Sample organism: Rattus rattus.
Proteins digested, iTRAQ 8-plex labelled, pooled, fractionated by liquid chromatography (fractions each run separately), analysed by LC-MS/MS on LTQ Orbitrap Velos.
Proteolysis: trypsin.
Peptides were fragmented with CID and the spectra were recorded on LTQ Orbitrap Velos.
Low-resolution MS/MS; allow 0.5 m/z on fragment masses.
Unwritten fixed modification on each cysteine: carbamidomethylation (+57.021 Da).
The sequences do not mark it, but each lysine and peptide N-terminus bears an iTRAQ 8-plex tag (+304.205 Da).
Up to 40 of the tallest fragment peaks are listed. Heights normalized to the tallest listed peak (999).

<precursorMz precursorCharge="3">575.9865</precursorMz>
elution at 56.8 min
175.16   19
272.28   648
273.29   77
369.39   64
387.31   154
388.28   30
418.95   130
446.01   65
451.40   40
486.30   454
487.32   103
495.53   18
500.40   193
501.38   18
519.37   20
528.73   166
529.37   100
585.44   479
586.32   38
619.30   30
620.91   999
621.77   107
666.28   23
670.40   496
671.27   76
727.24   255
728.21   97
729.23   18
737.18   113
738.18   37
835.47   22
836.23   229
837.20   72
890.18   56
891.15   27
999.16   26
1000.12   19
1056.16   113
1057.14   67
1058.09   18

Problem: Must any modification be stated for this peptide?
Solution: No, there is none to report.

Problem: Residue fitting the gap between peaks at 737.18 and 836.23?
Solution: Difference 99.05, in line with valine (V) (residue mass 99.07).

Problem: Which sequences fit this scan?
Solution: DVFAVYGIAVDPR
Confidence: very strong, 99%

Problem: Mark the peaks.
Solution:
272.28  y2
387.31  y3
388.28  y3 iso1
446.01  y8++
486.30  y4
487.32  y4 iso1
500.40  b6++
528.73  b7++
585.44  b8++
620.91  b9++
666.28  b3
670.40  b10++ or y6
727.24  y7
728.21  y7 iso1
737.18  b4
738.18  b4 iso1
836.23  b5
837.20  b5 iso1
890.18  y8
891.15  y8 iso1

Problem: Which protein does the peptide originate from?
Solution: DNA-directed RNA polymerase I subunit RPA1 (Polr1a, O54889, Rattus norvegicus), residues 1623 to 1635.

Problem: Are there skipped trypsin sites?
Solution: No site was missed.

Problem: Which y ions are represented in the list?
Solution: y2, y3, y4, y7 and y8.

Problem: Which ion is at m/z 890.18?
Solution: The m/z 890.18 peak is y8, meaning the last 8 residues (YGIAVDPR), charge 1+.